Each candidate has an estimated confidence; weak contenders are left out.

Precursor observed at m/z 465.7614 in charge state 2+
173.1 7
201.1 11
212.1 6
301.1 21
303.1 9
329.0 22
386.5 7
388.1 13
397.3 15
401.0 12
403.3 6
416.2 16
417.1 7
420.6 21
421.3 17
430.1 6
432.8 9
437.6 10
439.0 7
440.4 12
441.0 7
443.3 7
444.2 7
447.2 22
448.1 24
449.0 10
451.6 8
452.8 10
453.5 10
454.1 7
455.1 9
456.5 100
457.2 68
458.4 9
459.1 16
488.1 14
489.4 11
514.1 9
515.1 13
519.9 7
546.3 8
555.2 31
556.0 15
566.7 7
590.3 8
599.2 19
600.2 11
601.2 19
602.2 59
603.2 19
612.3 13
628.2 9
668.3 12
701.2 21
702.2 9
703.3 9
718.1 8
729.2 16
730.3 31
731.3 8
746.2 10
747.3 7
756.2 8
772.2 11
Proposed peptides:
1) ASAVWLQR | confident, 99%
Theoretical neutral mass: 929.5083 Da; Precursor mass error: -0.1 ppm; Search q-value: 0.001; Source protein: Beta-glucosidase (KP509_17G079800, A0A8T2SZD9); Observed mass: 929.508 Da
Peak labels: b3-H2O (212.1), y2 (303.1), b4 (329.0), y6^2+ (386.5), y3 (416.2), y7^2+ (430.1), p-H2O^2+ (456.5), b5 (515.1), y4 (602.2), y4 isotope (603.2), b6 (628.2), y5 (701.2), y5 isotope (702.2), b7 (756.2), y6 (772.2)

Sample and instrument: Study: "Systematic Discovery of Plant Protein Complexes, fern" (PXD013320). The specimen is from Ceratopteris richardii. Sample conditions: run type: fraction series; material: frond extract; extract: native extract, size exclusion chromatography. Proteolytic enzyme: trypsin. MS used: Orbitrap Fusion. Fragment tolerance: 0.5 m/z.